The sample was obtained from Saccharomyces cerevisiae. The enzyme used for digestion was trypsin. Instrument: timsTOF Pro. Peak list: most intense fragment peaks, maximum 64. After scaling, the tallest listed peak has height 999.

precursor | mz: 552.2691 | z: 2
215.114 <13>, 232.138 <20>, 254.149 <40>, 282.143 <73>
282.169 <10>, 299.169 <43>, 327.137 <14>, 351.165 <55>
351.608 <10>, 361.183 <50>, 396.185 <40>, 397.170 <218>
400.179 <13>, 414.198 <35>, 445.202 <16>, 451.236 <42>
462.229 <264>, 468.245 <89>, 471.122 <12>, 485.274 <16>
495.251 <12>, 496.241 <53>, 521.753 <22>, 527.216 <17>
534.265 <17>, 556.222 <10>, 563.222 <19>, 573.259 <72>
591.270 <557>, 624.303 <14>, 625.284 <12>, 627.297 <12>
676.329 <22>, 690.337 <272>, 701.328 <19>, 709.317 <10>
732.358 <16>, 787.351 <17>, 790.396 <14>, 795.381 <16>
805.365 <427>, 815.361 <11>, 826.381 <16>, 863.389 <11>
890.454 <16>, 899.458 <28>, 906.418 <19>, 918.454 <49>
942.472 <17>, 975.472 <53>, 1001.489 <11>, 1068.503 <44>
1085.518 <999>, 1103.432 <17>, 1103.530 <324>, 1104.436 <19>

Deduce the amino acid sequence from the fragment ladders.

Charge 2+ and m/z 552.2691 put the neutral mass of the precursor at 1102.524 Da.

Series: y; read from: C-terminus; start: water plus a proton (19.018):
y2 232.138: +213.120 = tentatively G + R, or N + V, order unknown
y3 361.183: +129.045 = E
y4 462.229: +101.046 = T
y5 591.270: +129.041 = E
y6 690.337: +99.067 = V
y7 805.365: +115.028 = D
y8 918.454: +113.089 = L/I
y9 975.472: +57.018 = G
Step from the last y ion to MH+: 128.06 = Q

In the b series, reading runs from the N-terminus and begins at a proton (1.007):
b(n) 299.169: +298.162 = residues left unassigned
b(n) 414.198: +115.029 = D

The steps fix QGLDVETE[213.120 Da], where a mass stands for residues that they leave open. L = Leu or Ile.

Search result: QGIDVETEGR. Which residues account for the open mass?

The gap of 213.120 is GR, calculated 213.123.
The peptide's calculated mass is 1102.525 Da.

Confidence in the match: 0.99
Ion assignments: y5 (591.270) | y7 (805.365) | prec (1103.530) | y6 (690.337) | y4 (462.229) | b4-17 (397.170) | b3-17 (282.143) | y5-18 (573.259) | b5-17 (496.241) | y9 (975.472) | y3 (361.183) | y8 (918.454) | b3 (299.169) | b4-18 (396.185) | b4 (414.198) | y2 (232.138) | y7-18 (787.351) | y4-17 (445.202) | b6-18 (624.303) | y2-17 (215.114) | b6-17 (625.284) | b5-18 (495.251)